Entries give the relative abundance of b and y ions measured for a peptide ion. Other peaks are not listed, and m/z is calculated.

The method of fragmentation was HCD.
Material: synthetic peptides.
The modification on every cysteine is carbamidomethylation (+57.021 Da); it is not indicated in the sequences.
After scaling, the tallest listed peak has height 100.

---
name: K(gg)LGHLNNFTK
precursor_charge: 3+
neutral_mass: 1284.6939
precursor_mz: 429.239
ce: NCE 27
data:
- [147.1128, 33, "y1"]
- [248.1605, 22, "y2"]
- [275.6584, 6, "b4++"]
- [356.2292, 6, "b2"]
- [368.7030, 13, "y6++"]
- [389.2219, 5, "b6++"]
- [395.2289, 12, "y3"]
- [413.2507, 4, "b3"]
- [437.2325, 21, "y7++"]
- [446.2434, 13, "b7++"]
- [465.7432, 100, "y8++"]
- [509.2718, 18, "y4"]
- [519.7776, 6, "b8++"]
- [522.2853, 81, "y9++"]
- [550.3096, 9, "b4"]
- [623.3148, 54, "y5"]
- [736.3988, 43, "y6"]
- [777.4366, 3, "b6"]
- [873.4577, 6, "y7"]
- [891.4796, 3, "b7"]
- [930.4792, 25, "y8"]
- [1043.5632, 11, "y9"]

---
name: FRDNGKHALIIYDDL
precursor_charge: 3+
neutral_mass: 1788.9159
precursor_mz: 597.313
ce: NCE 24
data:
- [132.1019, 33, "y1"]
- [247.1288, 37, "y2"]
- [362.1558, 7, "y3"]
- [419.2037, 3, "b3"]
- [463.7332, 3, "b8++"]
- [520.2752, 14, "b9++"]
- [525.2191, 8, "y4"]
- [576.8173, 54, "b10++"]
- [633.3593, 76, "b11++"]
- [638.3032, 3, "y5"]
- [686.3670, 1, "y12++"]
- [714.8909, 32, "b12++"]
- [718.3631, 2, "b6"]
- [772.4044, 51, "b13++"]
- [821.9310, 1, "y14++"]
- [829.9179, 100, "b14++"]
- [926.4591, 1, "b8"]
- [1039.5432, 1, "b9"]

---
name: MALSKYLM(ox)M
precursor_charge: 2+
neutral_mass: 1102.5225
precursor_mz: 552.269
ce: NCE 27
data:
- [150.0583, 14, "y1"]
- [203.0849, 90, "b2"]
- [297.0937, 21, "y2"]
- [316.1689, 16, "b3"]
- [403.2010, 4, "b4"]
- [404.2253, 2, "b7++"]
- [410.1778, 6, "y3"]
- [451.2297, 8, "y7++"]
- [477.7430, 9, "b8++"]
- [531.2960, 2, "b5"]
- [573.2411, 6, "y4"]
- [694.3593, 6, "b6"]
- [701.3361, 17, "y5"]
- [788.3681, 77, "y6"]
- [807.4433, 15, "b7"]
- [901.4521, 100, "y7"]
- [954.4787, 11, "b8"]
- [972.4893, 55, "y8"]

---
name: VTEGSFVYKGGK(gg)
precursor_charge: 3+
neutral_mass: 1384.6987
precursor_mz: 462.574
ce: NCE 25
data:
- [201.1234, 61, "b2"]
- [261.1557, 13, "y1"]
- [318.1772, 9, "y2"]
- [333.6821, 3, "y5++"]
- [375.1987, 13, "y3"]
- [387.1874, 3, "b4"]
- [456.7505, 6, "y7++"]
- [500.2665, 16, "y8++"]
- [503.2936, 22, "y4"]
- [528.7773, 17, "y9++"]
- [593.2986, 28, "y10++"]
- [621.2878, 9, "b6"]
- [643.8224, 45, "y11++"]
- [666.3569, 100, "y5"]
- [765.4254, 49, "y6"]
- [912.4938, 25, "y7"]
- [999.5258, 15, "y8"]
- [1056.5472, 25, "y9"]

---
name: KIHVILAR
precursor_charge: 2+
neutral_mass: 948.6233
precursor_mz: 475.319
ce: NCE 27
data:
- [175.1190, 4, "y1"]
- [242.1863, 4, "b2"]
- [246.1561, 2, "y2"]
- [354.7294, 100, "y6++"]
- [359.2401, 4, "y3"]
- [379.2452, 7, "b3"]
- [411.2714, 15, "y7++"]
- [472.3242, 24, "y4"]
- [478.3136, 5, "b4"]
- [571.3926, 31, "y5"]
- [708.4515, 38, "y6"]
- [821.5356, 11, "y7"]